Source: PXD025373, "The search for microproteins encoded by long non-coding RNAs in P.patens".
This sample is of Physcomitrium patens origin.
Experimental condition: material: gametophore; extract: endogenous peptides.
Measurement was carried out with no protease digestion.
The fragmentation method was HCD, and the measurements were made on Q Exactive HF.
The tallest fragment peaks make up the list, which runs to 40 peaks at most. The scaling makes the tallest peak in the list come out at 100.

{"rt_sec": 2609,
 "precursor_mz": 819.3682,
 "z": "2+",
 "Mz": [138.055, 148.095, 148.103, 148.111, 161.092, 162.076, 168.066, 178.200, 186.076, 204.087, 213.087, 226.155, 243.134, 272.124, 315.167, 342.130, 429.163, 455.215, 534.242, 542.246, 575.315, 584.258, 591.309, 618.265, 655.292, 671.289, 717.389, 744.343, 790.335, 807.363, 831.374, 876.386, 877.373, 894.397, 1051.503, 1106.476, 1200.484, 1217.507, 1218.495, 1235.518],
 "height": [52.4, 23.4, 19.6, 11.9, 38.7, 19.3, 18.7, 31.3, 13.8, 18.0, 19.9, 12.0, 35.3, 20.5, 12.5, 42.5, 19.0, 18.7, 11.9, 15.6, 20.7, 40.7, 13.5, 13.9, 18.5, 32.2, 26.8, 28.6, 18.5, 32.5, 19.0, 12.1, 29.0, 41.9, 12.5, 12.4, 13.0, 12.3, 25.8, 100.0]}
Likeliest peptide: AGVSTNNYSPDELEAA [0.90]
PTMs: none; Chemical formula: C68H104N18O29; Monoisotopic mass: 1636.7217 Da; Error: +0.1 ppm; Intensity explained: 61%; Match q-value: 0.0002; Observed mass: 1636.722 Da; Order not fixed by the main ion series: A1-S4, T5-Y8, P10-D11, L13-E14
Peaks accounted for: 161.092 = y2 +AA, 744.343 = y7, 831.374 = y8 +S, 315.167 = b4, 807.363 = b8, 894.397 = b9 +S, 1106.476 = b11 +PD, 1235.518 = b12 +E, 272.124 = y3-18, 790.335 = b8-17, 876.386 = b9-18, 877.373 = b9-17, 1217.507 = b12-18, 1218.495 = b12-17, 213.087 = PD internal, 243.134 = EL internal, 342.130 = PDE internal, 429.163 = SPDE internal, 455.215 = PDEL internal, 584.258 = PDELE internal, 655.292 = PDELEA internal